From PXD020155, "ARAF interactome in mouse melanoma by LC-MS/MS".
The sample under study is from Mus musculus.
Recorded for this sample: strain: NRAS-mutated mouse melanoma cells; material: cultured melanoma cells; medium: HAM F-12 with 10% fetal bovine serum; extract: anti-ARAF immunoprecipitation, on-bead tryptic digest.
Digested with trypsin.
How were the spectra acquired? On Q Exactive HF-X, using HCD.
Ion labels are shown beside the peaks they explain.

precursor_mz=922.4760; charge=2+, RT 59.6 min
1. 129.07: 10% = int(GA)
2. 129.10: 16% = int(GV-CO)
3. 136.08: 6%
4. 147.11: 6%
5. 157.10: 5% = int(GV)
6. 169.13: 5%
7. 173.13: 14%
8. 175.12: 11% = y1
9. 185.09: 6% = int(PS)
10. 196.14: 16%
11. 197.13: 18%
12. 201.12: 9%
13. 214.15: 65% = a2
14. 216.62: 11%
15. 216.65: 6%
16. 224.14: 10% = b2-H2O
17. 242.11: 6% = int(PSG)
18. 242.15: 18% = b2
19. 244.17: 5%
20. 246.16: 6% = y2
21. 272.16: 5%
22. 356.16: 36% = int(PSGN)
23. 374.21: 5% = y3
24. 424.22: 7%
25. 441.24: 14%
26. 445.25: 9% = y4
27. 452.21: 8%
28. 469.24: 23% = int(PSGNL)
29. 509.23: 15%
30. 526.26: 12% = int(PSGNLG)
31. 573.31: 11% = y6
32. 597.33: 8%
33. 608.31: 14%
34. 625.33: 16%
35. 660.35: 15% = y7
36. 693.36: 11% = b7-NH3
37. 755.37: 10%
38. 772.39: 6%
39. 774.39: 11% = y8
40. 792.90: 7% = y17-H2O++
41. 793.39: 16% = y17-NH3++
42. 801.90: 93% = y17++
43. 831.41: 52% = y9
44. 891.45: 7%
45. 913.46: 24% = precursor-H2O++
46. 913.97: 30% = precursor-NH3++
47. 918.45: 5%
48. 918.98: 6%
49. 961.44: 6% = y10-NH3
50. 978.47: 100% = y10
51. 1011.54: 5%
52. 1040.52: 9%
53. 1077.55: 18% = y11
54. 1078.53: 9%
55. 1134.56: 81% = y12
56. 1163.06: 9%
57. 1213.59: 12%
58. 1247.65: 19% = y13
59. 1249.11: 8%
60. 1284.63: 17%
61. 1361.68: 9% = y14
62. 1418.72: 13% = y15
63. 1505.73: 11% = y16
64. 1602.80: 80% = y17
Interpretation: QIPSGNLGVFGNSGAAQAR [99%]
Modifications: none; Elemental formula: C78H126N26O26; Calculated mass: 1842.9337 Da; Precursor mass error: +2.1 ppm; Bond coverage: 16 of 18; Protein: Trinucleotide repeat-containing gene 6C protein (Tnrc6c, Q3UHC0); Location: 1073-1091; Neutral mass: 1842.937 Da